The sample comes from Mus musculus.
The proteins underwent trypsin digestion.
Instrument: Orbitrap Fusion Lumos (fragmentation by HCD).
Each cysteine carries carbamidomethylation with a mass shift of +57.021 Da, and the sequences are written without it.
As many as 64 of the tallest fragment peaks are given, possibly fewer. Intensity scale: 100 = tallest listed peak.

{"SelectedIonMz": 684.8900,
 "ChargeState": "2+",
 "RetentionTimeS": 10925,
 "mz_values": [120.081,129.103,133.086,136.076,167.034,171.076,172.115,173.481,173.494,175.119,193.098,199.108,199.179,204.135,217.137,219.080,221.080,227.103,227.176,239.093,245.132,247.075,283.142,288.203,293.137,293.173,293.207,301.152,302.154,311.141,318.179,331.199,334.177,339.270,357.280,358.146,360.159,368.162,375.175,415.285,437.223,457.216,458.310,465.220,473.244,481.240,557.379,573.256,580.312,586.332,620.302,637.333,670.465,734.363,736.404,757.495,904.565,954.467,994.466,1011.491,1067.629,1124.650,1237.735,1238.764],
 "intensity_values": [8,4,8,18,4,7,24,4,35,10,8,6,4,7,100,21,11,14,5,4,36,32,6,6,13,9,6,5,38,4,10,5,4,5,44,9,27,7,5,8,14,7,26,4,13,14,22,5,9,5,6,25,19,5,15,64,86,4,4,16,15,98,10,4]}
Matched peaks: 175.12 -> y1 +R | 288.20 -> y2 +L | 458.31 -> y4 +GL | 557.38 -> y5 +V | 670.47 -> y6 +L | 757.50 -> y7 +S | 904.57 -> y8 +F | 1067.63 -> y9 +Y | 1124.65 -> y10 +G | 1237.74 -> y11 +L | 245.13 -> b2 +ML | 302.15 -> b3 +G | 465.22 -> b4 +Y | 217.14 -> a2 | 437.22 -> a4 | 199.18 -> int. LL-CO | 227.18 -> int. LL | 311.14 -> int. YF | 334.18 -> int. LGY | 368.16 -> int. GYF | 120.08 -> immonium F | 136.08 -> immonium Y
Ranked matches:
#1 MLGYFSLVGLLR (prob. 99%)
Calculated mass: 1367.7635 Da
Matched intensity: 56%
Bond coverage: 10 of 11
Source protein: Eukaryotic translation initiation factor 3 subunit L (Eif3l, Q8QZY1)
Position in protein: 268-279
Species: Mus musculus
Measured neutral mass: 1367.765 Da
Residues whose order the peaks leave open: G9-L10
Probable co-eluting peptide: DMIILPEMVGSMVGVYNGK, 3+, precursor 685.01. Ions: 204.14 -> y2 | 247.08 -> b2 | 318.18 -> y3 | 360.16 -> b3 | 473.24 -> b4 | 481.24 -> y4 | 580.31 -> y5 | 586.33 -> b5 | 637.33 -> y6 | 736.40 -> y7 | 1011.49 -> y10